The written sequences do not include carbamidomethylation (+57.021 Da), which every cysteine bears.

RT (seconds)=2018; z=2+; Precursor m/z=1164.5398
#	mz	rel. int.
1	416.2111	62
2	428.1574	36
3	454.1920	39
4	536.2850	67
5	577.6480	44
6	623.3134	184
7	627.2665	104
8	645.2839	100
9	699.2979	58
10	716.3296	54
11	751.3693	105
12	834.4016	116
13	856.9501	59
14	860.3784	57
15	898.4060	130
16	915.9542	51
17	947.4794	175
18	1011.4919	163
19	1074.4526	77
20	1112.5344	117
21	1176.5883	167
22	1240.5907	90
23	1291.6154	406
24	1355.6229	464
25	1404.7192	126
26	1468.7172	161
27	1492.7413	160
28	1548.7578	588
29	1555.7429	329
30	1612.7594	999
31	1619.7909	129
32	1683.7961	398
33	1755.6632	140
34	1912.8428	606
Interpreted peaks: 536.29 is y4; 623.31 is y5; 751.37 is y6; 898.41 is y7; 1011.49 is y8; 1112.53 is y9; 1240.59 is y10; 1355.62 is y11; 1468.72 is y12; 1555.74 is y13; 1612.76 is y14; 1683.80 is y15; 1912.84 is y17; 416.21 is b4; 645.28 is b6; 716.33 is b7; 860.38 is b9; 834.40 is y7-64; 1404.72 is y12-64; 1548.76 is y14-64; 627.27 is b6-18; 699.30 is b7-17
Proposed peptides: {"SSQINDAGSIDQTLM[+15.9949]QSM[+15.9949]ELK": 0.99}
Modified residues: oxidation on M15 and oxidation on M18; Monoisotopic mass: 2327.0621 Da; Mass error: +1.3 ppm; Share of listed intensity explained: 77%; Bond coverage: 13 of 20; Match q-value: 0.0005

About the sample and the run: Organism(s): Arabidopsis thaliana. Sample conditions: strain: Col-0; time: 2.5 weeks growth; medium: soil, 16 hour photoperiod. Enzyme used for proteolysis: trypsin. For these measurements the instrument was Q Exactive.